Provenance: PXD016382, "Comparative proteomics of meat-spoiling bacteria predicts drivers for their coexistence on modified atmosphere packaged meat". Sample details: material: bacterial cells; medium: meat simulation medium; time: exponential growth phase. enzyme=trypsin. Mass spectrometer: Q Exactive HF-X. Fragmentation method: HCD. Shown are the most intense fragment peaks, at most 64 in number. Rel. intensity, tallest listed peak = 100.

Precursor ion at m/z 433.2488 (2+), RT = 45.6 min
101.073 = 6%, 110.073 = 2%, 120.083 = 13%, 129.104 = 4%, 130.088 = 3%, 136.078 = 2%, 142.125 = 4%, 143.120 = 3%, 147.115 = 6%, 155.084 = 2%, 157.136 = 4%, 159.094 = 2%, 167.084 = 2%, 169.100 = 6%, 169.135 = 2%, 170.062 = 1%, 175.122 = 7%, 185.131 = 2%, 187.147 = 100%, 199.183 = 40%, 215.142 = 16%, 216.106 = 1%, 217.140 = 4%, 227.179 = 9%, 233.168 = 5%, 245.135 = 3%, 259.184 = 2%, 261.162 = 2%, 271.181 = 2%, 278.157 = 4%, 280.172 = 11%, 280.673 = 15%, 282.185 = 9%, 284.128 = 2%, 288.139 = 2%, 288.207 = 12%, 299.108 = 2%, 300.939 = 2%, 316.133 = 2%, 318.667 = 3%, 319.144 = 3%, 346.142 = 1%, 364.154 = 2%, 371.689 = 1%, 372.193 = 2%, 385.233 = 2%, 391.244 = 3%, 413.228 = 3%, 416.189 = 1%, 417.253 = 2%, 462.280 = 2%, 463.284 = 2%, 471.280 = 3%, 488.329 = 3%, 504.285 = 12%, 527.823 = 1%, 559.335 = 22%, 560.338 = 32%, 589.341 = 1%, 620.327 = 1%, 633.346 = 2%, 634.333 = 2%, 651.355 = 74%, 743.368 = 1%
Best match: TIFSEIR
Certainty: 0.99
Mods: none
Backbone bonds with an ion: 5 of 6
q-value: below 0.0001
Observed mass: 864.483 Da
Order not shown by the fragments: T1-I2
Ion assignments: y1 +R at 175.122; y2 +I at 288.207; y3 +E at 417.253; y4 +S at 504.285; y5 +F at 651.355; b2 +TI at 215.142; y2-NH3 at 271.181; y5-H2O at 633.346; y5-NH3 at 634.333; a2 at 187.147; int IF-CO at 233.168; int IF at 261.162; int FSE-H2O at 346.142; int FSE at 364.154; F immonium at 120.083